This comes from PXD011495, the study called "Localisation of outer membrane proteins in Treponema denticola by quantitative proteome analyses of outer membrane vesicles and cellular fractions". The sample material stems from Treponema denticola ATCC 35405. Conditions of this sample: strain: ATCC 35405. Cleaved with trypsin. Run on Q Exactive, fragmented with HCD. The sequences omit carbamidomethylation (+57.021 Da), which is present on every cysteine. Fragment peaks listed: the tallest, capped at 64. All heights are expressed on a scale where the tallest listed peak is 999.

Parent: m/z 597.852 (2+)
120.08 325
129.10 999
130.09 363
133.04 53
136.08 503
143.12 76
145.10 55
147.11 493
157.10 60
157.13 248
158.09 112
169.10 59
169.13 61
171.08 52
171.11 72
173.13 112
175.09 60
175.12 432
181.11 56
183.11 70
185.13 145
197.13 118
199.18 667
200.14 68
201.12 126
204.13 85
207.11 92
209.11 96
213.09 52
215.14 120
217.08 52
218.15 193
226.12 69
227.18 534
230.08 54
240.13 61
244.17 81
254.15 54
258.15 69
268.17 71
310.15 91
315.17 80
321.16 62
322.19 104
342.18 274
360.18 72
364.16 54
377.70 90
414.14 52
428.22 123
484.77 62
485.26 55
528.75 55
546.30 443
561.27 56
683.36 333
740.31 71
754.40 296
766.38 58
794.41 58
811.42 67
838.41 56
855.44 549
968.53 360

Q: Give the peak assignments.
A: 175.12: y1 +R; 546.30: y5; 683.36: y6 +H; 342.18: y6^2; 754.40: y7 +A; 377.70: y7^2; 855.44: y8 +T; 428.22: y8^2; 968.53: y9 +I; 484.77: y9^2; 227.18: b2 +IL; 158.09: y1-NH3; 838.41: y8-NH3; 199.18: a2; 173.13: SL-CO internal; 181.11: AH-CO internal; 183.11: SL-H2O internal; 197.13: IT-H2O internal; 201.12: SL internal; 209.11: AH internal; 215.14: IT internal; 310.15: TAH internal; 315.17: NSL internal

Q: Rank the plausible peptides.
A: ILITAHGNSLR
Probability correct: 99%

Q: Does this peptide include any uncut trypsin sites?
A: No, none.

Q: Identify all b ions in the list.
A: b2.